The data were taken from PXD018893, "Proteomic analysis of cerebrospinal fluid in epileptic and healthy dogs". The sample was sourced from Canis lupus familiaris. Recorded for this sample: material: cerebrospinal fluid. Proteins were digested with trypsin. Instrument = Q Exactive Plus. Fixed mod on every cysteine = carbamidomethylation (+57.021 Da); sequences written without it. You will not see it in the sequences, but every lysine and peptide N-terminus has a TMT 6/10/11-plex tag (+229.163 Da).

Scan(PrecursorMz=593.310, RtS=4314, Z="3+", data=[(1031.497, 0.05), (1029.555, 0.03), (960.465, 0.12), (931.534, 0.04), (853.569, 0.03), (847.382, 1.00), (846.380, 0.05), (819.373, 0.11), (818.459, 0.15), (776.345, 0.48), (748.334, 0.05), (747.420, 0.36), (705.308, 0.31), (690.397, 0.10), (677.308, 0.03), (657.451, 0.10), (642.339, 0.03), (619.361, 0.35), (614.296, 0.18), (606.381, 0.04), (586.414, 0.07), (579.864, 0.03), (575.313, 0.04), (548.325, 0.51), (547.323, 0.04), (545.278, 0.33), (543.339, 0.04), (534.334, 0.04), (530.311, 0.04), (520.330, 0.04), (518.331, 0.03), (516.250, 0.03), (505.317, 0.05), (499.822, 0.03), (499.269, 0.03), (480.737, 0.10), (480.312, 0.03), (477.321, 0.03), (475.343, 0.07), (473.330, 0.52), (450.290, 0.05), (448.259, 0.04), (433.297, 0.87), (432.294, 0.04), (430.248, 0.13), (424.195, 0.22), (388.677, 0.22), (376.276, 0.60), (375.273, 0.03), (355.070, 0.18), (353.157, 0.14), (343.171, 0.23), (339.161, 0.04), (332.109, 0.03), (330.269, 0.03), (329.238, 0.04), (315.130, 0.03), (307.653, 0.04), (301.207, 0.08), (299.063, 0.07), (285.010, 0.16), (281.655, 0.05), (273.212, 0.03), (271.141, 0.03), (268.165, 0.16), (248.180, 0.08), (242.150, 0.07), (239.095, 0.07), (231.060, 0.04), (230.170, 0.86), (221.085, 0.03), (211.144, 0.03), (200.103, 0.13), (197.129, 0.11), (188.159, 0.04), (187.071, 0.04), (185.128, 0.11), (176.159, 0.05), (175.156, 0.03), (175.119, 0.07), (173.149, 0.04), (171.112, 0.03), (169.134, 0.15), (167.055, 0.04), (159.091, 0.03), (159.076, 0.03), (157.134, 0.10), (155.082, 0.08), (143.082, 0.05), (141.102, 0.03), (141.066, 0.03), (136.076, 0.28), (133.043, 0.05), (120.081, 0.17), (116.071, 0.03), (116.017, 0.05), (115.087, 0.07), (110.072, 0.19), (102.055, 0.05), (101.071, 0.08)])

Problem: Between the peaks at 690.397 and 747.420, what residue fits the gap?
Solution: Delta = 57.023; match: glycine (G) (residue mass 57.021).

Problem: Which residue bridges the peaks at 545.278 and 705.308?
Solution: The separation is 160.030, consistent with cysteine (C) with carbamidomethylation at residue mass 160.031.

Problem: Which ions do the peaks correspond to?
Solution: y1+ (376.276), y2+ (433.297), y3+ (548.325), y4+ (619.361), y5+ (690.397), y6+ (747.420), y7+ (818.459), y8+ (931.534), b1+ (301.207), b2+ (430.248), b3+ (545.278), b4+ (705.308), b5+ (776.345), b6+ (847.382), b7+ (960.465), b8+ (1031.497), y3-H2O+ (530.311), a1+ (273.212), a4+ (677.308), int AA-CO (115.087), int AA (143.082), int AL-CO (157.134), int AN[+0.9840]-CO (159.076), int AL (185.128), int AN[+0.9840] (187.071), int AGA (200.103), int LAG (242.150), int AGAA (271.141), int GAAN[+0.9840] (315.130), imm. E (102.055), imm. C(cam) (133.043), whole tag (230.170)

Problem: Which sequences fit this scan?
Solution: AEN[+0.9840]CAALAGAAN[+0.9840]GK (0.99)

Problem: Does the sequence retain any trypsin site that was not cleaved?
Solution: None were missed.

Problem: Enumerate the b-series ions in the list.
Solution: b1, b2, b3, b4, b5, b6, b7 and b8.

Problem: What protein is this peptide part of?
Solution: C-type lectin domain family 3 member B (CLEC3B, A0A8C0N269), residues 170 to 183.

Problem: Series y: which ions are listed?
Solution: y1, y2, y3, y4, y5, y6, y7 and y8.